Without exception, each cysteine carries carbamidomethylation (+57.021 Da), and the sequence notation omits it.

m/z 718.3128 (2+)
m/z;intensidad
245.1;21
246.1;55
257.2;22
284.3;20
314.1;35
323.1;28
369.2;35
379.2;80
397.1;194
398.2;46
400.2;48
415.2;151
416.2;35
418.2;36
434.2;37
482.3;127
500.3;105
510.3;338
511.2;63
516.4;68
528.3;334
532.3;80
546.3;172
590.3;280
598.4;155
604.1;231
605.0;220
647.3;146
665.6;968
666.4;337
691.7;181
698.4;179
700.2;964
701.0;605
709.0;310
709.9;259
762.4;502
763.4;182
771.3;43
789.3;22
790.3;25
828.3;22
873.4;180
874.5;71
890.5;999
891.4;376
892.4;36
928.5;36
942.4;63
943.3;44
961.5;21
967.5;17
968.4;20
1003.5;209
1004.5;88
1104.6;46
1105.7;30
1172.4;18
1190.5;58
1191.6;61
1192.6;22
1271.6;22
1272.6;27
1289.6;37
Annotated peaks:
mz,ion
246.1,y2
418.2,y4
532.3,y5
647.3,y6
762.4,y7
890.5,y8
1003.5,y9
1104.6,y10
1191.6,y11
245.1,b2
546.3,b5
789.3,b7
1190.5,b11
400.2,y4-H2O
873.4,y8-NH3
314.1,b3-H2O
415.2,b4-H2O
528.3,b5-H2O
771.3,b7-H2O
1172.4,b11-H2O
1271.6,b12-H2O
1272.6,b12-NH3
709.0,precursor-H2O 2+
763.4,y7 isotope
874.5,y8-NH3 isotope
891.4,y8 isotope
1004.5,y9 isotope
1105.7,y10 isotope
1192.6,y11 isotope
Ranking:
- EDSTIQDS(fo)NGDVK	fairly high
Error: +0.0 ppm | Bond coverage: 9 of 12 | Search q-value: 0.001 | Source protein: SWI/SNF complex subunit SWI3 (SWI3, P32591) | Protein positions: 147-159 | Species: Saccharomyces cerevisiae | Observed mass: 1434.611 Da | Residues the ladder does not order: E1-D2, G10-D11, V12-K13

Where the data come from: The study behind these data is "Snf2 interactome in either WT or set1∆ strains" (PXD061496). Sample source (organism): Saccharomyces cerevisiae. The sample: material: Snf2-GFP affinity purification; extract: GFP nanobody pull-down, in-gel trypsin digest. The proteins were cleaved with trypsin. The instrument in this experiment was Orbitrap Fusion. Fragments were measured at unit resolution, so match them within 0.5 m/z.